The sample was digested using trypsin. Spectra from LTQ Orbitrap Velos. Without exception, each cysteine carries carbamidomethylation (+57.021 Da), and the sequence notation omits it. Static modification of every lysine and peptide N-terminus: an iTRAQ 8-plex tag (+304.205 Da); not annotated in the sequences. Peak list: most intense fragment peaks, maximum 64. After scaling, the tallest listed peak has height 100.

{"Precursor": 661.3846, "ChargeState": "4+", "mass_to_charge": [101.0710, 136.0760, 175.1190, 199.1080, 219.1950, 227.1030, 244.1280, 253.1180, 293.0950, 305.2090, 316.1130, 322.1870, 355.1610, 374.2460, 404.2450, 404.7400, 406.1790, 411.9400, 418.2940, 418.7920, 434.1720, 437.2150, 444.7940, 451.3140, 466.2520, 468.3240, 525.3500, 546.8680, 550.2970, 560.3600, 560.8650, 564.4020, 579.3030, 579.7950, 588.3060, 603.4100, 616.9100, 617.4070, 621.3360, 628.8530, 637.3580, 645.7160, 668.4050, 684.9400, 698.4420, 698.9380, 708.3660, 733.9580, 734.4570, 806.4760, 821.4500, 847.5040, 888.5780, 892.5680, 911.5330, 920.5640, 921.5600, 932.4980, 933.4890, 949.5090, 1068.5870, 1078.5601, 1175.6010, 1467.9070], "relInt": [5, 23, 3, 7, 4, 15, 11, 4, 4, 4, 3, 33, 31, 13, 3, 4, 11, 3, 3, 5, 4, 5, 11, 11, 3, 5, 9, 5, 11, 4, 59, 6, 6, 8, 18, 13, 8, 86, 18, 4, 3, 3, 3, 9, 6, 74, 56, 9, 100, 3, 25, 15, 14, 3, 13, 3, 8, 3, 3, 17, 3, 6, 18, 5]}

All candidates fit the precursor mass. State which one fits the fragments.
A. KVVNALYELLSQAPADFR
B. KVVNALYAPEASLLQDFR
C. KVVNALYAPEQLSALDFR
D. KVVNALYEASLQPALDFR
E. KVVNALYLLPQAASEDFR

C
Per candidate, the matched b and y ions number 9 for A, 16 for B, 21 for C, 11 for D and 9 for E.

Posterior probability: 99%
Peak annotations:
y1 175.1190
y2 322.1870
y3 437.2150
y4 550.2970
y5 621.3360
y6 708.3660
y7 821.4500
y8 949.5090
y9 1078.5601
y10 1175.6010
y10++ 588.3060
b2++ 418.7920
b3++ 468.3240
b4++ 525.3500
b5++ 560.8650
b6++ 617.4070
b7++ 698.9380
b8 1467.9070
b8++ 734.4570
b10++ 847.5040
b11++ 911.5330
y8-NH3 932.4980
y8-H2O++ 466.2520
y10-H2O++ 579.3030
y10-NH3++ 579.7950
internal PE-CO 199.1080
internal PE 227.1030
internal PEQ 355.1610
imm Q 101.0710
imm Y 136.0760